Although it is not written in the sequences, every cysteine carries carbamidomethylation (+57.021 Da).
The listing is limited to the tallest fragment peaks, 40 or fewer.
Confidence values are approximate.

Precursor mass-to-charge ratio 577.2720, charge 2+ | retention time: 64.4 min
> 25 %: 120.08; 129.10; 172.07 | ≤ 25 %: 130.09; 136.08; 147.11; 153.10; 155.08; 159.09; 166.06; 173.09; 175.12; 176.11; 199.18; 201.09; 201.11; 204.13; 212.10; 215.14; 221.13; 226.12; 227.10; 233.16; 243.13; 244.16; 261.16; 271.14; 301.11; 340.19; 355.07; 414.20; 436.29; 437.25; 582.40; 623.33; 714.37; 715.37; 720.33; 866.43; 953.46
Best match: AESGWWYVR
Reliability: 0.99
Chemical formula: C55H72N14O14; Monoisotopic mass: 1152.5352 Da; Bonds covered: 5 of 8; Protein: SH3 and PX domain-containing protein 2A (Sh3pxd2a, O89032); Protein positions: 866-874; Taxon: Mus musculus; Neutral mass: 1152.529 Da
Peak annotations: 175.12 y1 | 173.09 a2 | 136.08 Imm-Y | 953.46 y7 | 159.09 Imm-W | 623.33 y4 | 201.09 b2 | 866.43 y6 | 437.25 y3

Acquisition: The sample material stems from Mus musculus. Recorded for this sample: material: male germ cells; fraction: fraction 3. Peptides were generated by digestion with trypsin. Precursors were fragmented using HCD; instrument: Q Exactive HF.